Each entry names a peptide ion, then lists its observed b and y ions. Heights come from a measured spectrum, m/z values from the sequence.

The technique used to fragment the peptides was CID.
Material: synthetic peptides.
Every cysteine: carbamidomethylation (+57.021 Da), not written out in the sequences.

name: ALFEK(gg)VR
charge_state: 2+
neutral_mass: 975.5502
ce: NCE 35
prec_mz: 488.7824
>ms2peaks
175.119: I = 6.0 (y1)
185.128: I = 9.0 (b2)
274.187: I = 10.0 (y2)
332.197: I = 5.0 (b3)
396.722: I = 100.0 (y5^2)
453.264: I = 8.0 (y6^2)
461.239: I = 5.0 (b4)
516.325: I = 19.0 (y3)
645.368: I = 23.0 (y4)
703.377: I = 6.0 (b5)
792.436: I = 41.0 (y5)
802.446: I = 7.0 (b6)

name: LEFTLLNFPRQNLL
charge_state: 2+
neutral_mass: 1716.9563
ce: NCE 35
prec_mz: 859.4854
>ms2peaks
243.134: I = 2.0 (b2)
359.229: I = 2.0 (y3)
444.259: I = 1.0 (y7^2)
487.287: I = 2.0 (y4)
491.250: I = 2.0 (b4)
501.280: I = 1.0 (y8^2)
557.822: I = 4.0 (y9^2)
604.334: I = 10.0 (b5)
614.364: I = 2.0 (y10^2)
616.345: I = 2.0 (b10^2)
643.389: I = 7.0 (y5)
664.888: I = 3.0 (y11^2)
680.375: I = 4.0 (b11^2)
717.418: I = 13.0 (b6)
737.396: I = 38.0 (b12^2)
738.422: I = 20.0 (y12^2)
740.441: I = 44.0 (y6)
793.938: I = 100.0 (b13^2)
802.943: I = 8.0 (y13^2)
831.461: I = 54.0 (b7)
887.510: I = 24.0 (y7)
978.529: I = 18.0 (b8)
1001.553: I = 20.0 (y8)
1075.582: I = 2.0 (b9)
1114.637: I = 17.0 (y9)
1227.721: I = 4.0 (y10)
1231.683: I = 4.0 (b10)
1328.769: I = 2.0 (y11)
1359.742: I = 3.0 (b11)
1473.785: I = 2.0 (b12)
1475.837: I = 2.0 (y12)

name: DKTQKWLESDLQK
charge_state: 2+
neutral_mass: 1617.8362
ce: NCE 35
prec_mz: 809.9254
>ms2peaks
244.129: I = 17.0 (b2)
345.177: I = 27.0 (b3)
416.724: I = 3.0 (y7^2)
473.235: I = 18.0 (b4)
515.272: I = 1.0 (b8^2)
558.788: I = 3.0 (b9^2)
573.811: I = 1.0 (y9^2)
590.314: I = 4.0 (y5)
601.330: I = 1.0 (b5)
672.843: I = 4.0 (b11^2)
688.364: I = 5.0 (y11^2)
719.357: I = 15.0 (y6)
736.873: I = 5.0 (b12^2)
752.412: I = 2.0 (y12^2)
832.441: I = 4.0 (y7)
900.494: I = 57.0 (b7)
1018.520: I = 6.0 (y8)
1146.615: I = 28.0 (y9)
1231.595: I = 1.0 (b10)
1274.674: I = 23.0 (y10)
1375.722: I = 100.0 (y11)